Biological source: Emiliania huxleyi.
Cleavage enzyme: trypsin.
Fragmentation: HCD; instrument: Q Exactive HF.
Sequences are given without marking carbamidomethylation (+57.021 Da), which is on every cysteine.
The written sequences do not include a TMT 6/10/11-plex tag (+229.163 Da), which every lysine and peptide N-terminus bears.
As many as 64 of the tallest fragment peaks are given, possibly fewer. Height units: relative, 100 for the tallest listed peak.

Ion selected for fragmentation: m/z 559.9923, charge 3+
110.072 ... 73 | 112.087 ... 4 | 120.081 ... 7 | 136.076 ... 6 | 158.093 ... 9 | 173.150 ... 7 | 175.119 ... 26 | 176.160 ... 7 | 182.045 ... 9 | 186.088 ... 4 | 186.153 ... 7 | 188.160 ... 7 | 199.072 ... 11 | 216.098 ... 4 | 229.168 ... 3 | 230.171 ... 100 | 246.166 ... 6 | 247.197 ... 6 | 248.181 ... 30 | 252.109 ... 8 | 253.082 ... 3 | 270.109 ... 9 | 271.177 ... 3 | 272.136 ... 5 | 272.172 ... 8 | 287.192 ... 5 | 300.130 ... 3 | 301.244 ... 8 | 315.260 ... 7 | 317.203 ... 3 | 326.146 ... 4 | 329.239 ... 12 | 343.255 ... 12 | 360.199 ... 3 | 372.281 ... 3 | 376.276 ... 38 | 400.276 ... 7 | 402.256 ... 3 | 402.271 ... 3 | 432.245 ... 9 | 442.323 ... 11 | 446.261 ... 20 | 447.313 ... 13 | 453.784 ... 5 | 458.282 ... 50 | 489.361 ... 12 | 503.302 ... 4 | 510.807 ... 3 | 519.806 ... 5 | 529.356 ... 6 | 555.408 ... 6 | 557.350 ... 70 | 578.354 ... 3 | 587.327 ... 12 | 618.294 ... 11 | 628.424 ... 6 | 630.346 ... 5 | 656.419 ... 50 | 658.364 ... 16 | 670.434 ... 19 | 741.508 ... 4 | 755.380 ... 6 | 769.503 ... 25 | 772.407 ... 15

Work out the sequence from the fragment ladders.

With a charge of 3+, the precursor at m/z 559.9923 amounts to 1676.955 Da as a neutral molecule.

Stepping through the y ions from the C-terminus, beginning from water plus a proton (19.018):
y1 175.119: +156.101 = R
y3 360.199: +185.080 = perhaps A + N, or G + Q (order unknown)
y? 587.327: +227.128 = perhaps A + R, or L/I + N, or Q + V (order unknown)
y? 658.364: +71.037 = A
y? 772.407: +114.043 = N
MH+ exceeds the last y ion by 905.56, corresponding to residues not identified by this step

From the N-terminus, the b series, with one proton (1.007) as its origin:
b1 343.255: +342.248 = L/I with the terminal +229.16
b2 458.282: +115.027 = D
b3 557.350: +99.068 = V
b4 656.419: +99.069 = V
b5 769.503: +113.084 = L/I

Across the two ladders, b 769.503 to the complement of y 772.407: 137.06 = H

Putting the steps together: LDVVLHNA<gap 227.128><gap 185.080>R. This is not a full sequence. Any L could be I.

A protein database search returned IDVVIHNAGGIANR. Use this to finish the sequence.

The gap of 227.128 is GGI, calculated 227.127.
The gap of 185.080 is AN, calculated 185.080.
Total: 1676.952 Da calculated, 1676.955 Da from the precursor.

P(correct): 0.99
Matched peaks: y1 = 175.119 | y3 = 360.199 | y6 = 587.327 | y7 = 658.364 | y8 = 772.407 | b1 = 343.255 | b2 = 458.282 | b3 = 557.350 | b4 = 656.419 | b5 = 769.503 | b6++ = 453.784 | b7++ = 510.807 | y1-NH3 = 158.093 | y2-NH3 = 272.136 | y8-NH3 = 755.380 | a1 = 315.260 | a3 = 529.356 | a4 = 628.424 | a5 = 741.508 | internal NA = 186.088 | internal HN = 252.109 | internal NAGG = 300.130 | imm. H = 110.072 | imm. R-NH3 = 112.087 | tag ion = 230.171